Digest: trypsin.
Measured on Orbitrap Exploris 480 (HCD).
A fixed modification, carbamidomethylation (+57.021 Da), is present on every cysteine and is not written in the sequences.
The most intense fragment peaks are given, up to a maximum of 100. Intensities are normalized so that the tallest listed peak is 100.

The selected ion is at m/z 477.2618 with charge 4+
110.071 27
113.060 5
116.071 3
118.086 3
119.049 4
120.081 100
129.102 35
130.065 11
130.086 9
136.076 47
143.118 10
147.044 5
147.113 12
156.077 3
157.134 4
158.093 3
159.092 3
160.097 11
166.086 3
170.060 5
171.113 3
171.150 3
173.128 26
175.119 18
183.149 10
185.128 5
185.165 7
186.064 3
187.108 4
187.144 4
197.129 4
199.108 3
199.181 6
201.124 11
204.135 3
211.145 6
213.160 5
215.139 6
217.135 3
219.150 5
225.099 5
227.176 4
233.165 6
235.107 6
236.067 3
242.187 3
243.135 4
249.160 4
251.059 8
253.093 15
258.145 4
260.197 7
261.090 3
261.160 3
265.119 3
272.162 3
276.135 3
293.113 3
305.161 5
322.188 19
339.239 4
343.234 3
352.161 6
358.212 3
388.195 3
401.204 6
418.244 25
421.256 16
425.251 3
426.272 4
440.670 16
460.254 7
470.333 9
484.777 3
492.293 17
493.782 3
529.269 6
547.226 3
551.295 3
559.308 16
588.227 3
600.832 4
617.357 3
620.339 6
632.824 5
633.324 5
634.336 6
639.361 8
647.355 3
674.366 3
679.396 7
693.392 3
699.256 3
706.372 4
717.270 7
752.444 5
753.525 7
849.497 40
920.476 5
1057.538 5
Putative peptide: KLTTDFVDHPLFAVFR (prob. 0.99)
Modified residues: none
Formula: C91H136N22O23
Calculated mass: 1905.0149 Da
Explained intensity: 40%
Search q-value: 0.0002
Observed mass: 1905.018 Da
Marked peaks: imm F = 120.081; y7 = 849.497; imm H = 110.071; y2 = 322.188; y1 = 175.119; y4 = 492.293; b5 = 559.308; y3 = 421.256; y5 = 639.361; b9²⁺ = 529.269; internal VDH = 352.161; b11²⁺ = 634.336; b9 = 1057.538; y2-NH3 = 305.161; b8 = 920.476; y6 = 752.444; b6 = 706.372; y10²⁺ = 600.832; b4-H2O = 426.272; y9²⁺ = 551.295; b2 = 242.187; y1-NH3 = 158.093; b3 = 343.234; y7²⁺ = 425.251; y8²⁺ = 493.782; y11²⁺ = 674.366; internal PLF = 358.212